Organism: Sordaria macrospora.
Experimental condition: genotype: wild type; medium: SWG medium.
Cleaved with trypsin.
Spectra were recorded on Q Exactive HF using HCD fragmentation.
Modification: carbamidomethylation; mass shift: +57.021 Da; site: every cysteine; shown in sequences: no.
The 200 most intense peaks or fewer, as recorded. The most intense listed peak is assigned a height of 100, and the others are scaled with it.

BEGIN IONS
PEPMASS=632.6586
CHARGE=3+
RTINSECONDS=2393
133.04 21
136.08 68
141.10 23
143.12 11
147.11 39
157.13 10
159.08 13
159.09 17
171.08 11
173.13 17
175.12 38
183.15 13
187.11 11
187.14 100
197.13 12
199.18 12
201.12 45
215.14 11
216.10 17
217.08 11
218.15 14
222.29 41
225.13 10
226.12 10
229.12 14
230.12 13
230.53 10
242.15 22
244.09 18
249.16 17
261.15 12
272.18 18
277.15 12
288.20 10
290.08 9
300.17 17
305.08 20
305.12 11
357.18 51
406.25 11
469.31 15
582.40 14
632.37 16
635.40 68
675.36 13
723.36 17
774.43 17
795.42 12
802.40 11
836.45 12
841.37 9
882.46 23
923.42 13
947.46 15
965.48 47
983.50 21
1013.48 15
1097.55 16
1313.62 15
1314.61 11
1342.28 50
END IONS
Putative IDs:
1. IQDLLSENTSCPHLLR 0.99
Chemical formula: C80H134N24O27S | Theoretical neutral mass: 1894.9571 Da | Protein match: Fumarylacetoacetase (SMACR_03257, A0A8S9A425) | Taxon: Sordaria macrospora | Neutral mass: 1894.954 Da | Order not fixed by the main ion series: I1-Q2, S6-E7, P12-L14
Interpreted peaks: 133.04 [immonium C(cam)], 175.12 [y1], 242.15 [b2], 288.20 [y2], 357.18 [b3], 635.40 [y5], 795.42 [y6], 882.46 [y7], 983.50 [y8], 1097.55 [y9], 1313.62 [y11]